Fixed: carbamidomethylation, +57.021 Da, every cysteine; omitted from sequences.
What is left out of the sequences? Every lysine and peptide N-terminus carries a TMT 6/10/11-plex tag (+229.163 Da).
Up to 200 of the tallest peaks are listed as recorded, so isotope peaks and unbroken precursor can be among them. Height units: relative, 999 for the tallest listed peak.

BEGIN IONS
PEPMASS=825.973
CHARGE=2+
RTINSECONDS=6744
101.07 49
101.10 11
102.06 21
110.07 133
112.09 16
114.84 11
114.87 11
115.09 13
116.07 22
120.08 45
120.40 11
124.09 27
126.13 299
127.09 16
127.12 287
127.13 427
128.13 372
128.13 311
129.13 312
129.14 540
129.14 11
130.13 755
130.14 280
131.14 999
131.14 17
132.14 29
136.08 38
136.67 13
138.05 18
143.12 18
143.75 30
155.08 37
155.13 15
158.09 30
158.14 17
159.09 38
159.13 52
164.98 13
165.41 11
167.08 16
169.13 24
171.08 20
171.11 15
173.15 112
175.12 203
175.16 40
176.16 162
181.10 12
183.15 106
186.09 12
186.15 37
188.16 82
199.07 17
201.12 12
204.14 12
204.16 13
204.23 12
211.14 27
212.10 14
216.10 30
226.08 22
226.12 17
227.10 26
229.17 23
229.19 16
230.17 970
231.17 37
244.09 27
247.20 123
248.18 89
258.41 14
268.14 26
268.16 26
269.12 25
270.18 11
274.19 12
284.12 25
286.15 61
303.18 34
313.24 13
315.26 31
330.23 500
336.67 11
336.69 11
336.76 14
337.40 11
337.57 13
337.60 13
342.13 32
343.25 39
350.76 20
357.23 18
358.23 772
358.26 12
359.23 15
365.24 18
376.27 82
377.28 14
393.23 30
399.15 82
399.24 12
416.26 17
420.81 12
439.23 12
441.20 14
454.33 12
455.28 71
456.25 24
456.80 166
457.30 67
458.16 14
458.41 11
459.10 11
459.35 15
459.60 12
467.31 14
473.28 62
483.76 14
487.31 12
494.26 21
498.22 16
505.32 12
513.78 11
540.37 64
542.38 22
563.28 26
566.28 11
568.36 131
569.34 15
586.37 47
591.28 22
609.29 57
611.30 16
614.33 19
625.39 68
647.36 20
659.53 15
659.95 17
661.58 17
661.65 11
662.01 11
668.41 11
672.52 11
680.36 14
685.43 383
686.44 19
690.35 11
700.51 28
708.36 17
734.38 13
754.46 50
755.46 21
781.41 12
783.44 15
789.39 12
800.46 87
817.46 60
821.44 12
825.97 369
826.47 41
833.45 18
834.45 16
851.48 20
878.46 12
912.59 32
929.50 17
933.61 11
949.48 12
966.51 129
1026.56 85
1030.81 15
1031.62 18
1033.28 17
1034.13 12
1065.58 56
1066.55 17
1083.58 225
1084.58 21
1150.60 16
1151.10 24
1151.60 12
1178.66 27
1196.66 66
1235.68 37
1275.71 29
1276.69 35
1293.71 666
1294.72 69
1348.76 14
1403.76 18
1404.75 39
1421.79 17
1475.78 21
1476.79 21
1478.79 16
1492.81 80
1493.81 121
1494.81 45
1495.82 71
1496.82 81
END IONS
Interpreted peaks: 175.12 [y1], 303.18 [y2], 416.26 [y3], 473.28 [y4], 586.37 [y5], 685.43 [y6], 800.46 [y7], 929.50 [y8], 1026.56 [y9], 513.78 [y9²⁺], 1083.58 [y10], 1196.66 [y11], 1293.71 [y12], 647.36 [y12²⁺], 358.23 [b1], 455.28 [b2], 568.36 [b3], 625.39 [b4], 851.48 [b6], 966.51 [b7], 1065.58 [b8], 1178.66 [b9], 1235.68 [b10], 1348.76 [b11], 158.09 [y1-NH3], 286.15 [y2-NH3], 399.24 [y3-NH3], 456.25 [y4-NH3], 569.34 [y5-NH3], 668.41 [y6-NH3], 783.44 [y7-NH3], 1066.55 [y10-NH3], 1275.71 [y12-H2O], 1276.69 [y12-NH3], 949.48 [b7-NH3], 330.23 [a1], 540.37 [a3], 817.46 [prec-NH3²⁺], 825.97 [prec²⁺], 127.09 [internal GP-CO], 143.12 [internal IG-CO], 155.08 [internal GP], 171.11 [internal IG], 183.15 [internal PI-CO], 211.14 [internal PI], 227.10 [internal PE], 268.16 [internal PIG], 270.18 [internal VLG], 284.12 [internal GPE], 342.13 [internal PED], 399.15 [internal GPED], 441.20 [internal PEDV], 494.26 [internal PIGPE], 609.29 [internal PIGPED], 611.30 [internal PEDVLG], 101.07 [immonium Q], 102.06 [immonium E], 112.09 [immonium R-NH3], 230.17 [intact tag], 126.13 [reporter ion], 127.12 [reporter ion], 127.13 [reporter ion], 128.13 [reporter ion], 128.13 [reporter ion], 129.13 [reporter ion], 129.14 [reporter ion], 129.14 [reporter ion], 130.13 [reporter ion], 130.14 [reporter ion], 131.14 [reporter ion], 131.14 [reporter ion], 132.14 [reporter ion+i], 231.17 [intact tag+i], 359.23 [b1+i], 686.44 [y6+i], 826.47 [prec²⁺+i], 1084.58 [y10+i], 1294.72 [y12+i]
Sequence: QPIGPEDVLGLQR
Estimated probability: 0.99
Modified residues: only the fixed ones; Elemental formula: C70[13C]4H124N19[15N]O22; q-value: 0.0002; Source protein: Protein unc-119 homolog A (Unc119, Q9Z2R6); Protein positions: 58-70; Protein's organism: Mus musculus; Observed mass: 1649.931 Da; Order taken from the database: none

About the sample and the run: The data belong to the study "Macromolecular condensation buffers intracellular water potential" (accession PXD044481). The biological source of the sample is Mus musculus. Sample conditions: material: primary lung fibroblasts; tmt channels: control, hypoosmotic, hyperosmotic, low temperature, high temperature (duplicates) mixed in one run. Cleavage enzyme: trypsin. Acquisition: HCD on Q Exactive.